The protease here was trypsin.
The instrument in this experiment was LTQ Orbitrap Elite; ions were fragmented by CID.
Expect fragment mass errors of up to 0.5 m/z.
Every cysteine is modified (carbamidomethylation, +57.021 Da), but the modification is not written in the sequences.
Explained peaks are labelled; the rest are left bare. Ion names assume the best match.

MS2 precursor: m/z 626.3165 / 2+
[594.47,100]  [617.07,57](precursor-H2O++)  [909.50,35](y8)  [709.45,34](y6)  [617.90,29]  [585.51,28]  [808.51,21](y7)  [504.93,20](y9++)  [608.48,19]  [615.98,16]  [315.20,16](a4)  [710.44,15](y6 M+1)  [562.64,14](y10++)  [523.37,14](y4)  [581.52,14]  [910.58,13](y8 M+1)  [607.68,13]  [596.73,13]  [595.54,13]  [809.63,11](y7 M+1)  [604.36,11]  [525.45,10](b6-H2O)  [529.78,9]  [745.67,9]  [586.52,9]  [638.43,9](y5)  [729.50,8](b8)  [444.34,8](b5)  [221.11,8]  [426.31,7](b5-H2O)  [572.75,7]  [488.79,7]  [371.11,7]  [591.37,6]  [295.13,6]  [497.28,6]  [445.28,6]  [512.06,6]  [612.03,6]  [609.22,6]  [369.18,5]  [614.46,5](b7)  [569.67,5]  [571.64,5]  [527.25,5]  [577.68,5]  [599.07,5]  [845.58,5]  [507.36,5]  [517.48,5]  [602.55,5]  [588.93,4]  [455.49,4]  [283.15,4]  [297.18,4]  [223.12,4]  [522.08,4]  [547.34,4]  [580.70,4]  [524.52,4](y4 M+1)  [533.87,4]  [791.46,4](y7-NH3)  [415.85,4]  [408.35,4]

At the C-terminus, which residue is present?
K, lysine.

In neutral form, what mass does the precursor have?
The value is 1250.618 Da, the product of (m/z − 1.00728) and 2.

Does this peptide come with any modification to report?
Yes, this peptide carries oxidation on M10.

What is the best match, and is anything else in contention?
AGDVTVADTM[Oxidation]KK - almost certain

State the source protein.
Foldase protein PrsA (prsA, P60747), residues 38 to 49.

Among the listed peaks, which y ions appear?
y4, y5, y6, y7, y8, y9 and y10.